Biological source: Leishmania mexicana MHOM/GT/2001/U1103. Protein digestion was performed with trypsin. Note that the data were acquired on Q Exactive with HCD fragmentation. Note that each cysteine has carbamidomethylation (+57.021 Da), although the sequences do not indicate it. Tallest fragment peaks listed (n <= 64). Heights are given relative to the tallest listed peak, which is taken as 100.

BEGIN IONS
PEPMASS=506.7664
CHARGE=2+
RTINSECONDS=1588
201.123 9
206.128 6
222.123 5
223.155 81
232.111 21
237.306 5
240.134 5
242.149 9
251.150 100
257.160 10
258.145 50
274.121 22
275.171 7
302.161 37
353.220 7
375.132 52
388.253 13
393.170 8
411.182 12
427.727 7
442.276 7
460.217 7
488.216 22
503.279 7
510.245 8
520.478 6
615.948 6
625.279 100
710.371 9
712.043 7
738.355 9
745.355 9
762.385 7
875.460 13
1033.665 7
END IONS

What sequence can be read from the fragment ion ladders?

A neutral mass of 1011.518 Da follows from the precursor at m/z 506.7664 with charge 2+.

The y-ion series, read from the C-terminus, with a start of 19.018 (water plus a proton):
y2 275.171: +256.153 = a gap consistent with K + Q
y3 388.253: +113.082 = L/I
y4 503.279: +115.026 = D
y6 762.385: +259.106 = a gap consistent with C(+57.02) + V, or M + Q
y7 875.460: +113.075 = L/I
Interval from the last y ion to the full peptide (MH+): 137.07 = H

Beginning at a proton (1.007), read the b ions from the N-terminus:
b2 251.150: +250.143 = a gap consistent with H + L/I
b3 411.182: +160.032 = C(+57.02)
b4 510.245: +99.063 = V
b5 625.279: +115.034 = D
b6 738.355: +113.076 = L/I
Subtracting water and the last b ion from MH+: 256.16 = a gap consistent with K + Q

Reading, N- to C-terminus: HLCVDL[gap 256.153] (unresolved stretches are given as masses). Each L may be isoleucine.

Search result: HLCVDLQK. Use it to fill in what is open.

QK weighs 256.154, for the gap of 256.153.
Whole peptide: calculated 1011.517 Da, measured 1011.518.

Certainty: almost certain
Annotated peaks:
- a2, 223.155
- int(LQ), 242.149
- b2, 251.150
- y2-H2O, 257.160
- y2-NH3, 258.145
- int(LC), 274.121
- y2, 275.171
- int(CVD), 375.132
- y3, 388.253
- b3-H2O, 393.170
- b3, 411.182
- int(LCVD), 488.216
- y4, 503.279
- b4, 510.245
- b5, 625.279
- b6, 738.355
- y6-NH3, 745.355
- y6, 762.385
- y7, 875.460